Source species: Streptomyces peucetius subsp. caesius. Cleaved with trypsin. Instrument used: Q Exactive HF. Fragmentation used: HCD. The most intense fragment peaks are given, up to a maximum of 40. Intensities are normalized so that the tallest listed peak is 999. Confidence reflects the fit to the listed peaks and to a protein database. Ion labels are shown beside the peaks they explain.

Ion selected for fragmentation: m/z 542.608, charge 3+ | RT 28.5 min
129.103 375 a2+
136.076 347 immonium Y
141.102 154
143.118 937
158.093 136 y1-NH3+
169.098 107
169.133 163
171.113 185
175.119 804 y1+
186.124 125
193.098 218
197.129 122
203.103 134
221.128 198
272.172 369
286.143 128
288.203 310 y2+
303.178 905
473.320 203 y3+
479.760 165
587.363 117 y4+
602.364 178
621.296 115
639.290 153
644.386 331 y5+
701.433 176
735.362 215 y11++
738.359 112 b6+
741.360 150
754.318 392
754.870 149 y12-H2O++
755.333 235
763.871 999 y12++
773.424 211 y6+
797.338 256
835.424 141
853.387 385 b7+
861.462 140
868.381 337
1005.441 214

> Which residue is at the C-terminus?
Residue: arginine (R).

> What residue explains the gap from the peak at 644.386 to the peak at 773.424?
Gap 129.038: glutamate (E), residue mass 129.043.

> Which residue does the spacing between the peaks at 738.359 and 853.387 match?
A gap of 115.028 fits aspartate (D), residue mass 115.027.

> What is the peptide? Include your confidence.
VGYRFDDEGNK[Carbamidomethyl]IR (confidence 90%)

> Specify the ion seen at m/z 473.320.
m/z 473.320 is identified as y3+, representing the last 3 residues (KIR), charge 1+.

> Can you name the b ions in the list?
b6 and b7.

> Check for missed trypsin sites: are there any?
1 found, after R4.